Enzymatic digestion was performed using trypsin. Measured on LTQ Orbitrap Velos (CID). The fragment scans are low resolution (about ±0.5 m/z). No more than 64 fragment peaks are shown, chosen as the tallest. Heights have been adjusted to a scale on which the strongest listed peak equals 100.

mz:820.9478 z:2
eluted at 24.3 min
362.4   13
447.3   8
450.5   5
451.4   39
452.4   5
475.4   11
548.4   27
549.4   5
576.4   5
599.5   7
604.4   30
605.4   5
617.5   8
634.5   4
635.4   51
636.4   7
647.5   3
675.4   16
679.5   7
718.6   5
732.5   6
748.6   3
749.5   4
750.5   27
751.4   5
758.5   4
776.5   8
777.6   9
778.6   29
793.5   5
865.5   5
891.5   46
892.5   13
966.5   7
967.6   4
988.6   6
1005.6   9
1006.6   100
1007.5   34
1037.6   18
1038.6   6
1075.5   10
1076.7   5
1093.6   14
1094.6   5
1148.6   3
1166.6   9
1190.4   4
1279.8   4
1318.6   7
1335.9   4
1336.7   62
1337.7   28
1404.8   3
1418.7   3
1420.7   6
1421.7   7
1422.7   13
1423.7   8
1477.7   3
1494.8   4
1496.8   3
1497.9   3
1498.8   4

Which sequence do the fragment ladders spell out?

Neutral precursor mass: 1639.881 Da, from m/z 820.9478 at charge 2+.

y series (read from the C-terminus; start 19.018, water plus a proton):
y1 451.4: +432.4 = K(+304.21)
y2 548.4: +97.0 = P
y3 635.4: +87.0 = S
y4 750.5: +115.1 = D
y5 865.5: +115.0 = D
y6 966.5: +101.0 = T
y7 1037.6: +71.1 = A
y8 1166.6: +129.0 = E
y9 1279.8: +113.2 = L/I
MH+ exceeds the last y ion by 361.1, corresponding to G with the terminal +304.21

b-ion ladder, read starting at the N-terminus, from a single proton (1.007):
b1 362.4: +361.4 = G with the terminal +304.21
b2 475.4: +113.0 = L/I
b3 604.4: +129.0 = E
b4 675.4: +71.0 = A
b5 776.5: +101.1 = T
b6 891.5: +115.0 = D
b7 1006.6: +115.1 = D
b8 1093.6: +87.0 = S
Step from the final b ion to the whole peptide (MH+ - H2O): 529.3 = a gap consistent with K(+304.21) + P

The assignment is (+304.21)-GLEATDDSPK(+304.21), and calculation gives its mass as 1639.888 Da. These steps cannot tell L from I.

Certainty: almost certain
Labelled peaks:
  362.4 b1
  447.3 a2
  451.4 y1
  452.4 y1 13C
  475.4 b2
  548.4 y2
  549.4 y2 13C
  576.4 a3
  604.4 b3
  605.4 b3 13C
  617.5 y3-H2O
  635.4 y3
  636.4 y3 13C
  647.5 a4
  675.4 b4
  732.5 y4-H2O
  750.5 y4
  751.4 y4 13C
  758.5 b5-H2O
  776.5 b5
  865.5 y5
  891.5 b6
  892.5 b6 13C
  966.5 y6
  967.6 y6 13C
  988.6 b7-H2O
  1006.6 b7
  1007.5 b7 13C
  1037.6 y7
  1038.6 y7 13C
  1075.5 b8-H2O
  1076.7 b8-H2O 13C
  1093.6 b8
  1094.6 b8 13C
  1148.6 y8-H2O
  1166.6 y8
  1279.8 y9